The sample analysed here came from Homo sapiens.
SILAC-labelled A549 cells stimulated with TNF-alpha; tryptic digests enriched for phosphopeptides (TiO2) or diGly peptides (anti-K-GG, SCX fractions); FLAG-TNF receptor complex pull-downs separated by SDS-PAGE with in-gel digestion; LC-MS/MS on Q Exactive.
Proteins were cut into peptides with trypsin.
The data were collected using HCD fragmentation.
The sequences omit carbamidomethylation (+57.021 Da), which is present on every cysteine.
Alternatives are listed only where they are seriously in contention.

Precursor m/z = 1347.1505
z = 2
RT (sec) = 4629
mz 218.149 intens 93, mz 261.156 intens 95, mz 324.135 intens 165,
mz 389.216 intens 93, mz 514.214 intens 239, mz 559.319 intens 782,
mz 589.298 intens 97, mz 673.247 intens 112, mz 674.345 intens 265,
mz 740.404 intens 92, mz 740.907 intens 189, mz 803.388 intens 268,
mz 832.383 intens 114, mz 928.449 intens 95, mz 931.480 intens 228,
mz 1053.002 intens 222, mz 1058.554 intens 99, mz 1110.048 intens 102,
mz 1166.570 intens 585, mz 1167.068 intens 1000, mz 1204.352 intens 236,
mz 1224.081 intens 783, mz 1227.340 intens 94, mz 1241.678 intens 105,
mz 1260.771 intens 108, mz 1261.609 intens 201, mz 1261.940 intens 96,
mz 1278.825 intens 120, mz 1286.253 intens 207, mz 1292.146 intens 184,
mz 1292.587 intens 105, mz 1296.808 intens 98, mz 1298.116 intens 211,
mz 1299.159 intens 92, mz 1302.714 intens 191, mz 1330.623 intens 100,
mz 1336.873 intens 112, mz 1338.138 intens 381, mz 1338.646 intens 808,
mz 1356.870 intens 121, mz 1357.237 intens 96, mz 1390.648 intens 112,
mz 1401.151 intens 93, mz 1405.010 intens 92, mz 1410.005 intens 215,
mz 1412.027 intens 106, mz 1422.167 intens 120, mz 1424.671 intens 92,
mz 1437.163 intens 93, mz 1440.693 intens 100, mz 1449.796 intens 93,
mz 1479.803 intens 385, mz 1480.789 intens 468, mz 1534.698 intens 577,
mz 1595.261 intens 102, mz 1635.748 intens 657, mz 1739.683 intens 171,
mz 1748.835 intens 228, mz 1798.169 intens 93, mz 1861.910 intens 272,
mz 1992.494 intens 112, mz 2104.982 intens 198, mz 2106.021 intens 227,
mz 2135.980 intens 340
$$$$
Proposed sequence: VFN[+0.9840]NIGADLLTGSESENKEDGLQNK
Reliability: highly likely, 90%
Competing matches: VFNN[+0.9840]IGADLLTGSESENKEDGLQNK - less likely, 10%
These differ only in where the modification sits.
Chemical formula: C113H181N31O45
Calculated monoisotopic mass: 2692.2828 Da
Error: +1.4 ppm
Bonds covered: 15 of 24
From protein: SCY1-like protein 2 (SCYL2, Q6P3W7)
Protein positions: 648-672
Species: Homo sapiens
Order not shown by the fragments: V1-F2, N4-I5, G6-D8, G12-S13, S15-N17, G21-L22, N24-K25
Fragment ions for the first candidate:
1167.068 → y22²⁺ iso1
1338.646 → precursor-NH3²⁺
1224.081 → y23²⁺
559.319 → y5
1635.748 → y15
1166.570 → y22²⁺
1534.698 → y14
1338.138 → precursor-H2O²⁺
1861.910 → y17
803.388 → y7
674.345 → y6
931.480 → y8
1748.835 → y16
1053.002 → y20²⁺
1261.609 → y11
2104.982 → y20
832.383 → b8
1390.648 → y12
1058.554 → b10
589.298 → b5
261.156 → y2
928.449 → b9-NH3
389.216 → y3